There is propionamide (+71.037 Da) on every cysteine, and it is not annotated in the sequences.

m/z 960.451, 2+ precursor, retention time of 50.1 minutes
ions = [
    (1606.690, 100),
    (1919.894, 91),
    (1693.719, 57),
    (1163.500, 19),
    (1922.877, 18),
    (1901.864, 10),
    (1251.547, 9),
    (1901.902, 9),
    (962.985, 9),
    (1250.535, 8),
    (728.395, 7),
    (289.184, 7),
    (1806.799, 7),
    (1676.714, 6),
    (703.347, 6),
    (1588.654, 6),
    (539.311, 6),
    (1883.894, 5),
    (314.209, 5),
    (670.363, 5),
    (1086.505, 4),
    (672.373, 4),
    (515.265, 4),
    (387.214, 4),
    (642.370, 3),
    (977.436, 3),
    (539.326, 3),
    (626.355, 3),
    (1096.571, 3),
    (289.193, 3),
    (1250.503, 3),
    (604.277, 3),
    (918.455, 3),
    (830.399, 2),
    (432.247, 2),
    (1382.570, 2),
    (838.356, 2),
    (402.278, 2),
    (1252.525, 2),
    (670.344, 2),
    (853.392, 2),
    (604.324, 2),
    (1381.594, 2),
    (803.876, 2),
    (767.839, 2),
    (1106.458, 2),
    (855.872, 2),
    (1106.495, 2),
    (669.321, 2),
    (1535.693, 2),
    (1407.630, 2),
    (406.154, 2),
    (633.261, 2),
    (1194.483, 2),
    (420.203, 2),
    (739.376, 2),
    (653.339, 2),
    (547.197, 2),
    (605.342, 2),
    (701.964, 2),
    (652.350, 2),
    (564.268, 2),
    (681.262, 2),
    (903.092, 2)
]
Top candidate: LLSPQMSGEEEDSDLAAK (99%)
PTMs: none; Molecular formula: C79H130N20O33S; Bonds covered: 11 of 17; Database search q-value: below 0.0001; Observed mass: 1918.887 Da; Stretches of unproven order: P4-Q5, E10-D12, S13-D14, A16-K18
Labelled peaks: 289.184 [y3], 402.278 [y4], 604.324 [y6], 977.436 [y9], 1106.495 [y10], 1163.500 [y11], 1250.535 [y12], 1381.594 [y13], 1606.690 [y15], 1693.719 [y16], 1806.799 [y17], 314.209 [b3], 539.326 [b5], 670.363 [b6], 830.399 [y8-H2O], 1588.654 [y15-H2O], 1676.714 [y16-NH3], 838.356 [y16-H2O^2], 652.350 [b6-H2O], 653.339 [b6-NH3], 739.376 [b7-H2O], 1919.894 [precursor], 1251.547 [y12+i]
Probably mixed in: VLCQFCDQDPAQDAVK [z=2] - 432.247 [y4], 515.265 [b4], 728.395 [y7], 1086.505 [y10], 1194.483 [b9]

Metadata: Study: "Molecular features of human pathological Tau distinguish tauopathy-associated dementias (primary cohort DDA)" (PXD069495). Sample from Homo sapiens. Experimental condition: material: cerebral cortex; clinical group: Alzheimer disease; extract: sarkosyl-insoluble fraction. Protease used: trypsin. Spectrometer: timsTOF Pro.